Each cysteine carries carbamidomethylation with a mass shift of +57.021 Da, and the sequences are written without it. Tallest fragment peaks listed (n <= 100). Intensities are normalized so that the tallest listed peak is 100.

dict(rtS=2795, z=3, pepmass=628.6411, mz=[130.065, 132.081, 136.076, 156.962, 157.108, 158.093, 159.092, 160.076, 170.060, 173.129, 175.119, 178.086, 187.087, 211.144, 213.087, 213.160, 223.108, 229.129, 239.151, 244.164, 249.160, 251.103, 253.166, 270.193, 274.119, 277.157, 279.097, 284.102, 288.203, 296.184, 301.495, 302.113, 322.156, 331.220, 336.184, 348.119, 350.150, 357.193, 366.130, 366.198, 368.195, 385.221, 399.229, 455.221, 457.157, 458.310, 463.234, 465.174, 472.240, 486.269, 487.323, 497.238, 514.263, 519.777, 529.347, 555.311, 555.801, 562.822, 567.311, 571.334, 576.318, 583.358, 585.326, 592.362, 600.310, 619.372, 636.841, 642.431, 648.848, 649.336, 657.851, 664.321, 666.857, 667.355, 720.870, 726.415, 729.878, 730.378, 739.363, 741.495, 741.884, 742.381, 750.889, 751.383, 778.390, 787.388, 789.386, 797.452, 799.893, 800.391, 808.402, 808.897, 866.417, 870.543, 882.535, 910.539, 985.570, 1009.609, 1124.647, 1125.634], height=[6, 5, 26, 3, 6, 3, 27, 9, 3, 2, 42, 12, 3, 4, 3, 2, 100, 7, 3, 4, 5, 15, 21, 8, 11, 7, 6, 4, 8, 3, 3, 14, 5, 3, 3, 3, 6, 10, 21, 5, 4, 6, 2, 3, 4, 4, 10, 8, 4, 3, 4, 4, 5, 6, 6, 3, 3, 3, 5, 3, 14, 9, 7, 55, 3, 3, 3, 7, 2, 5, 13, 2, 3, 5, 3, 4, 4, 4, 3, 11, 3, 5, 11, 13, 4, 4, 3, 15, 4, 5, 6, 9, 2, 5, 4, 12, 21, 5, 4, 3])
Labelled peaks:
175.119,y1
331.220,y2
487.323,y3
244.164,y3^2
366.198,y5^2
472.240,y7^2
585.326,y9^2
666.857,y10^2
251.103,b2
366.130,b3
157.108,y1-H2O
158.093,y1-NH3
357.193,y5-H2O^2
463.234,y7-H2O^2
519.777,y8-H2O^2
576.318,y9-H2O^2
657.851,y10-H2O^2
750.889,y11-H2O^2
751.383,y11-NH3^2
808.402,y12-H2O^2
808.897,y12-NH3^2
348.119,b3-H2O
223.108,a2
211.144,int LP
213.087,int PD
249.160,int YL-CO
274.119,int DW-CO
277.157,int YL
279.097,int YD
302.113,int DW
322.156,int WY-CO
350.150,int WY
457.157,int PDED
465.174,int YDW
136.076,Y immonium
159.092,W immonium
667.355,y10^2 isotope
Possible identities:
1) SYDWYLLPDEDRRR (secure, 99%)
Modified residues: none
Chemical formula: C84H122N24O26
Precursor error: +2.8 ppm
Explained intensity: 54%
Bonds covered: 9 of 13
Source protein: Coproheme decarboxylase (chdC, A0ABY6IDR7)
Residues: 144-157
Neutral mass: 1882.901 Da
Stretches of unproven order: S1-Y2, P8-D9, E10-D11

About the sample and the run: The sample derives from Streptomyces peucetius subsp. caesius. Cleavage enzyme: trypsin. The measurements used Q Exactive HF as the mass spectrometer and HCD for fragmentation.